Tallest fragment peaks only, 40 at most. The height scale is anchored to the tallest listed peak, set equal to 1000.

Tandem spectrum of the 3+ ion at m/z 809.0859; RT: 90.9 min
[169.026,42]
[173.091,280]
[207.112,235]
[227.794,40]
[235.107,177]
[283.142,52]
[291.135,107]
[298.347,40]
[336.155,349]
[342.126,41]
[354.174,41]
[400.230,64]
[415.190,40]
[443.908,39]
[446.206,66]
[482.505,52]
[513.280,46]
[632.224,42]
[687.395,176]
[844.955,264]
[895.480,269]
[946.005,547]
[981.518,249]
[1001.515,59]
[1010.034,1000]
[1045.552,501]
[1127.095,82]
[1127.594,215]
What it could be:
  TAYAGATTGQQLLYALDEQVRR	good
PTMs: none | Formula: C105H169N31O35 | Theoretical neutral mass: 2424.2397 Da | Mass error: -1.6 ppm | Matched intensity: 88% | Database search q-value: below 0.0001 | From protein: Succinate dehydrogenase flavoprotein subunit (sdhA, P08065) | Residues: 124-145 | Protein's organism: Bacillus subtilis | Measured neutral mass: 2424.236 Da
Peak identities: [(173.091, "b2"), (207.112, "int. AY-CO"), (235.107, "int. AY"), (336.155, "b3"), (446.206, "b5-H2O"), (513.280, "int. EQVR"), (687.395, "y5"), (844.955, "y14 2+"), (895.480, "y15 2+"), (946.005, "y16 2+"), (981.518, "y17 2+"), (1001.515, "y18-NH3 2+"), (1010.034, "y18 2+"), (1045.552, "y19 2+"), (1127.095, "y20 2+"), (1127.594, "y20 2+ isotope")]

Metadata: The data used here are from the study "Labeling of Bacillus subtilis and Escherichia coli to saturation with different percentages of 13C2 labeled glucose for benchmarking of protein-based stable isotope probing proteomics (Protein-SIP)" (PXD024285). Species in the dataset: Escherichia coli and Bacillus subtilis subsp. subtilis 6051-HGW. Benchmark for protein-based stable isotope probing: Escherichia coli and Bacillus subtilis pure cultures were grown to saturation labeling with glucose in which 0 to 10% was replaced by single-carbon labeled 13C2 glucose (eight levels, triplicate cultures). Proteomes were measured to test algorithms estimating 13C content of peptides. Experimental condition: strain: ATCC 6051; material: cells; medium: Bacillus minimal medium with glucose; treatment: glucose-2-13C labeling; dose: 0% 13C2 glucose (natural abundance). The protein sample was treated with trypsin for digestion. Run on Q Exactive Plus, fragmented with HCD.